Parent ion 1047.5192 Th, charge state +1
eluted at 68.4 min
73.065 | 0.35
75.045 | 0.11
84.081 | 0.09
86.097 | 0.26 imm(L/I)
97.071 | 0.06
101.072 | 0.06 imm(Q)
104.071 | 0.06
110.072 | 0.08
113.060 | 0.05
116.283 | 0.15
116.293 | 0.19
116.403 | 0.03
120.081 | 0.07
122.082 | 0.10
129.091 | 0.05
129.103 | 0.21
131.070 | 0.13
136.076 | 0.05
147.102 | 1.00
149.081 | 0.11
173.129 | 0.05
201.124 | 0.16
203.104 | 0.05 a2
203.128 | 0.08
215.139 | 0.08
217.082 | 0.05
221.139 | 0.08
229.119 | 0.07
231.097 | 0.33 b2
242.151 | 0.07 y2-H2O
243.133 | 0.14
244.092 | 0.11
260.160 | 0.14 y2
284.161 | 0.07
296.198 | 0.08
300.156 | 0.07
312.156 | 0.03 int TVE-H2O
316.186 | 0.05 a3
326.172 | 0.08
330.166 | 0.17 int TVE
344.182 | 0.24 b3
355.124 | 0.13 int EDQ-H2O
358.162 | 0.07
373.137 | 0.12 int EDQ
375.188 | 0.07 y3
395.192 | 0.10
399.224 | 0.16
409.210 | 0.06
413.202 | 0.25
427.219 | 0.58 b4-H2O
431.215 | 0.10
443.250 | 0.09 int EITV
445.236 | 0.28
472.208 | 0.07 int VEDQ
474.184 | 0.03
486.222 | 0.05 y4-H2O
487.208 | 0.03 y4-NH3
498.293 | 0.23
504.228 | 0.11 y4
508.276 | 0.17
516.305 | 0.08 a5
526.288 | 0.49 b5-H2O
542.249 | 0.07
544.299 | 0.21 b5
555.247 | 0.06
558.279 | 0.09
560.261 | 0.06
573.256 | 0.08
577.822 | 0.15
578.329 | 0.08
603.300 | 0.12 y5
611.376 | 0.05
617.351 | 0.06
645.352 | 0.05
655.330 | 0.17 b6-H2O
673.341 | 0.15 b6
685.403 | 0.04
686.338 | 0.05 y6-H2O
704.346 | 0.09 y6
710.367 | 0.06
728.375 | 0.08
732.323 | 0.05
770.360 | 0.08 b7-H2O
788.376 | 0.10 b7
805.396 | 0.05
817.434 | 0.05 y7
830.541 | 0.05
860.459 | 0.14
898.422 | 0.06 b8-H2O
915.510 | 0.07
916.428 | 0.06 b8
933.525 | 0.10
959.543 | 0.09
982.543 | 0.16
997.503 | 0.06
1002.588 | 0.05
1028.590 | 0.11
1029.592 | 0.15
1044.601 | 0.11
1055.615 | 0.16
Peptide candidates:
- TEITVEDQL | almost certain
Chemical formula: C44H74N10O19 | Monoisotopic mass: 1046.5132 Da | Mass error: -1.2 ppm | Protein's organism: Homo sapiens | Measured neutral mass: 1046.512 Da | Residues the ladder does not order: T1-E2

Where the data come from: This one is from Homo sapiens. The samples were not digested with a protease. Measured on Q Exactive (HCD).